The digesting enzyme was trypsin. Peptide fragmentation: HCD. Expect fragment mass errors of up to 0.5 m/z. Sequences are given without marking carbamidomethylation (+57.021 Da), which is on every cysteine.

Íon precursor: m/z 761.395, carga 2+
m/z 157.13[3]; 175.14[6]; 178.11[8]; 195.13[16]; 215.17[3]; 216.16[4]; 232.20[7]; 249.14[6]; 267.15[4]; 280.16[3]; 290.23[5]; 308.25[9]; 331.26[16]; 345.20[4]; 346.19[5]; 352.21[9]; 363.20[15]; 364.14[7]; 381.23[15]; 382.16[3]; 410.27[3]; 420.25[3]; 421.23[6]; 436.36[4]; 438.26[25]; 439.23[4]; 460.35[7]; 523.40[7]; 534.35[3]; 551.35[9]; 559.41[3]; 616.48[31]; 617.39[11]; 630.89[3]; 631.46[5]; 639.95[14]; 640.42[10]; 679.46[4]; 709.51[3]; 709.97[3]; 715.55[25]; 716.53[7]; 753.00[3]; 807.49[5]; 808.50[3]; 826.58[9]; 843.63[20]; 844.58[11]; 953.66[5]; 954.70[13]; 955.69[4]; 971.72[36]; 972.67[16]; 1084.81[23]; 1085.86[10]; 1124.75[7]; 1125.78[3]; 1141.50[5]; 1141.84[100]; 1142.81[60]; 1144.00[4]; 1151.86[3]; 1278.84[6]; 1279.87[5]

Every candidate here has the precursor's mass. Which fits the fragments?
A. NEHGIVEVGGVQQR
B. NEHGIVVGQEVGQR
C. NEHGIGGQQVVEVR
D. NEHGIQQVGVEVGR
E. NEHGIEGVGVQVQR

Option D. b and y ions with a match: 11 for A, 11 for B, 9 for C, 18 for D and 9 for E.

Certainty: 0.99
Explained peaks: y1 = 175.14 | y2-NH3 = 215.17 | a2 = 216.16 | y2 = 232.20 | y3 = 331.26 | b3-H2O = 363.20 | b3 = 381.23 | b3 isotope = 382.16 | a4 = 410.27 | b4-H2O = 420.25 | b4-NH3 = 421.23 | b4 = 438.26 | b4 isotope = 439.23 | y4 = 460.35 | a5 = 523.40 | b5-NH3 = 534.35 | b5 = 551.35 | y5 = 559.41 | y6 = 616.48 | y6 isotope = 617.39 | y12 2+ = 639.95 | b6 = 679.46 | y7 = 715.55 | y7 isotope = 716.53 | b7 = 807.49 | b7 isotope = 808.50 | y8-NH3 = 826.58 | y8 = 843.63 | y8 isotope = 844.58 | y9-H2O = 953.66 | y9-NH3 = 954.70 | y9-NH3 isotope = 955.69 | y9 = 971.72 | y9 isotope = 972.67 | y10 = 1084.81 | y10 isotope = 1085.86 | y11-NH3 = 1124.75 | y11-NH3 isotope = 1125.78 | y11 = 1141.84 | y11 isotope = 1142.81 | y12 = 1278.84 | y12 isotope = 1279.87